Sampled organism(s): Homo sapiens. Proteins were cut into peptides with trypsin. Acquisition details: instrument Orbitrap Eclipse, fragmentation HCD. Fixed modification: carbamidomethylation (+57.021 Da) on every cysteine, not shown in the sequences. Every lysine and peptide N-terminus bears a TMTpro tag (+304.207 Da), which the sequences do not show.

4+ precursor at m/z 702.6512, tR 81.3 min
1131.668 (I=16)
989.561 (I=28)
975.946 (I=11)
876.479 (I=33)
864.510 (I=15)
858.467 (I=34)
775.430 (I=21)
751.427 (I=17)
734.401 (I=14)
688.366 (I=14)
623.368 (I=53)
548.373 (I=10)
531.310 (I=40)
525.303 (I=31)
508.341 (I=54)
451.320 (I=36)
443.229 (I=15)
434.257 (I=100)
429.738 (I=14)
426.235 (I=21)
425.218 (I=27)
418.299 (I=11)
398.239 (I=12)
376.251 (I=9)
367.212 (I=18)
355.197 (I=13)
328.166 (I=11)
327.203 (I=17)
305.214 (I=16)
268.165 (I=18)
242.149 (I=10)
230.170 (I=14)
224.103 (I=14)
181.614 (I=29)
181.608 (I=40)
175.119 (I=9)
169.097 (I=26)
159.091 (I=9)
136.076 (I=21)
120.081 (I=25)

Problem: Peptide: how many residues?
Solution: Peptide length = 21 residues.

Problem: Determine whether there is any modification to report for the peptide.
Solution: None to report.

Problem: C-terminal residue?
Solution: Lysine, K.

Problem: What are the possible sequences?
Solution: EPPFTLPSGLAVYPAVLQDGK
Match probability: 99%

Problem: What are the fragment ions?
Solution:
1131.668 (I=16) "y8"
989.561 (I=28) "b6"
975.946 (I=11) "unassigned"
876.479 (I=33) "b5"
864.510 (I=15) "y5"
858.467 (I=34) "b5-H2O"
775.430 (I=21) "b4"
751.427 (I=17) "y4"
734.401 (I=14) "y4-NH3"
688.366 (I=14) "unassigned"
623.368 (I=53) "y3"
548.373 (I=10) "unassigned"
531.310 (I=40) "b2"
525.303 (I=31) "int(PSGLAV)"
508.341 (I=54) "y2"
451.320 (I=36) "y1"
443.229 (I=15) "int(PPFT)"
434.257 (I=100) "b1"
429.738 (I=14) "unassigned"
426.235 (I=21) "int(PSGLA)"
425.218 (I=27) "unassigned"
418.299 (I=11) "unassigned"
398.239 (I=12) "unassigned"
376.251 (I=9) "unassigned"
367.212 (I=18) "y4-H2O++"
355.197 (I=13) "int(LPSG)"
328.166 (I=11) "unassigned"
327.203 (I=17) "unassigned"
305.214 (I=16) "cleaved tag"
268.165 (I=18) "int(PAV)"
242.149 (I=10) "int(LQ)"
230.170 (I=14) "unassigned"
224.103 (I=14) "unassigned"
181.614 (I=29) "unassigned"
181.608 (I=40) "unassigned"
175.119 (I=9) "unassigned"
169.097 (I=26) "int(PA)"
159.091 (I=9) "unassigned"
136.076 (I=21) "Y immonium"
120.081 (I=25) "F immonium"